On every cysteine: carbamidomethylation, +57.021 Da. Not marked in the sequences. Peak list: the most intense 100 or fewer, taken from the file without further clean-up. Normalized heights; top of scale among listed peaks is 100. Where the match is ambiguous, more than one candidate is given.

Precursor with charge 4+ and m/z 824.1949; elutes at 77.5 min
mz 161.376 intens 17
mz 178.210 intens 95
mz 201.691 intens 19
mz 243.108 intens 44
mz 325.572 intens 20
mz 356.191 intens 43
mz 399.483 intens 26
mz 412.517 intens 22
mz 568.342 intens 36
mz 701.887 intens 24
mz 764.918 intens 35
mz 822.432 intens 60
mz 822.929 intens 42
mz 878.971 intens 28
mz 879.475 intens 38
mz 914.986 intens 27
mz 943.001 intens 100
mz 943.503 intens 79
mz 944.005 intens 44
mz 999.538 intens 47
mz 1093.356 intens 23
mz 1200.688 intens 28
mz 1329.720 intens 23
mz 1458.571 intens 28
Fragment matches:
1200.688: y12
1329.720: y13 +E
764.918: y16 2+ +GAA
822.432: y17 2+ +D
878.971: y18 2+ +I
943.001: y20 2+ +GA
999.538: y21 2+ +L
243.108: b2 +NQ
356.191: b3 +L
568.342: b5 +LV
822.929: y17 2+ 13C
879.475: y18 2+ 13C
943.503: y20 2+ 13C
944.005: y20 2+ 13C2
Top candidate: NQLLVDLGSELNLGAIDGAAEADLGALKGQVTK
Posterior probability: 0.90
Precursor error: -0.3 ppm | Cleavages seen: 10 of 32 | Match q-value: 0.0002 | Protein: Fatty acid synthase (MSMEI_4637, I7GCU8) | Position in protein: 1832-1864 | Observed mass: 3292.750 Da

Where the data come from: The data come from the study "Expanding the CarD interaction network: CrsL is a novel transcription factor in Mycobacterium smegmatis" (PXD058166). Species sampled: Mycolicibacterium smegmatis. Conditions of this sample: material: cells; genotype: CarD-FLAG; treatment: anhydrotetracycline induction; dose: 1 ng/mL anhydrotetracycline; time: exponential phase (6 h); medium: Middlebrook 7H9 with 0.2% glycerol and 0.05% Tween 80; extract: anti-FLAG immunoprecipitation eluate. The digesting enzyme was trypsin. The measurements used Orbitrap Fusion Lumos as the mass spectrometer and HCD for fragmentation.